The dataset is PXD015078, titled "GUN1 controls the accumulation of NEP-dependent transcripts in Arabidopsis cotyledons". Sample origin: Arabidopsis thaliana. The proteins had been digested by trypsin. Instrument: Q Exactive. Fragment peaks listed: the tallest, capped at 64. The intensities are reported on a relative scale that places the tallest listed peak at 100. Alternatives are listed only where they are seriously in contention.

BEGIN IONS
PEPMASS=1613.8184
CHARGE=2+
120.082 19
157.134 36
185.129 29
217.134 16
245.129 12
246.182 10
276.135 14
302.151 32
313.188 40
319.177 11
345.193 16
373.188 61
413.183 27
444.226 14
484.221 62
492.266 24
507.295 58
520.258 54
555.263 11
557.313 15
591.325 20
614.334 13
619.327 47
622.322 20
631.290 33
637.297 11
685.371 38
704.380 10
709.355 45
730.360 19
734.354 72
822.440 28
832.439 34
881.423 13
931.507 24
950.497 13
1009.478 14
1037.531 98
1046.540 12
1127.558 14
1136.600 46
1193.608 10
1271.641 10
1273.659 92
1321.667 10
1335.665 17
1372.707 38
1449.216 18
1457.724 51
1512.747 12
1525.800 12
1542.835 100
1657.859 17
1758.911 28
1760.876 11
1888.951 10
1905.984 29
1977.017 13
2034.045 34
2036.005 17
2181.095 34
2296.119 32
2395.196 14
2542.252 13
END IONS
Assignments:
Imm-F 120.082
a2 157.134
b2 185.129
internal PF-CO 217.134
internal PF 245.129
y2 246.182
internal FGA 276.135
internal PFG 302.151
b3 313.188
internal QPF 373.188
y4 507.295
internal PFGAF 520.258
b5 557.313
b6 614.334
internal PFGAFV 619.327
y5 622.322
b7 685.371
y6 709.355
y7 822.440
b8 832.439
b9 931.507
y8 950.497
y9 1037.531
b10 1046.540
y10 1136.600
b11 1193.608
y23++ 1271.641
y11 1273.659
b13 1321.667
y25++ 1335.665
y27-NH3++ 1449.216
y27++ 1457.724
y28-H2O++ 1512.747
y14-NH3 1525.800
y14 1542.835
y15 1657.859
y16 1758.911
y17-NH3 1888.951
y17 1905.984
y18 1977.017
y19 2034.045
y20 2181.095
y21 2296.119
y22 2395.196
y23 2542.252
Ranking:
#1 AIQPFGAFVDFGAFTDGLVHVSQLSDNFVK - 0.99
Mods: none | Calculated monoisotopic mass: 3225.6135 Da | Explained intensity: 76% | Backbone bonds with an ion: 23 of 29 | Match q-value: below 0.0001 | Order not shown by the fragments: A1-I2, P4-F5, G17-V19, N27-F28, V29-K30